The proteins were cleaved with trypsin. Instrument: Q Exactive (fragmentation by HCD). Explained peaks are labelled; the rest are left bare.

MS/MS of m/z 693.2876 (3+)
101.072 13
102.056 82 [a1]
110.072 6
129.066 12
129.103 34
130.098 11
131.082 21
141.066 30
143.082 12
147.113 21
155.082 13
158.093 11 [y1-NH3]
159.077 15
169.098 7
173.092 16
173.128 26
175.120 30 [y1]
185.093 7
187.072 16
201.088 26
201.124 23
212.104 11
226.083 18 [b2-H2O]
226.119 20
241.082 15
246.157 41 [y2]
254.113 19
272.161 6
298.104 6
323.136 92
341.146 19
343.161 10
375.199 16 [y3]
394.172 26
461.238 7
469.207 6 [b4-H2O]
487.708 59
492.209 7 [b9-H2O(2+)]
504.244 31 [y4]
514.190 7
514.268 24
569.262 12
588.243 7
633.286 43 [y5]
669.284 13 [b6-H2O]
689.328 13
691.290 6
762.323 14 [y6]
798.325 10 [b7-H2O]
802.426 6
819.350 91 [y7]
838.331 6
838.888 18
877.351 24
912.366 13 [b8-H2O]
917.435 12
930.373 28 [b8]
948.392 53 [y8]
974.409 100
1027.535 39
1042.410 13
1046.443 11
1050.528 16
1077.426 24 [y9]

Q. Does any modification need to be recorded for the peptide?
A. The answer is no.

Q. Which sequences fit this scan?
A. ENDKAEENAEEGEEEEAR
ID confidence: 0.99
Runners-up: -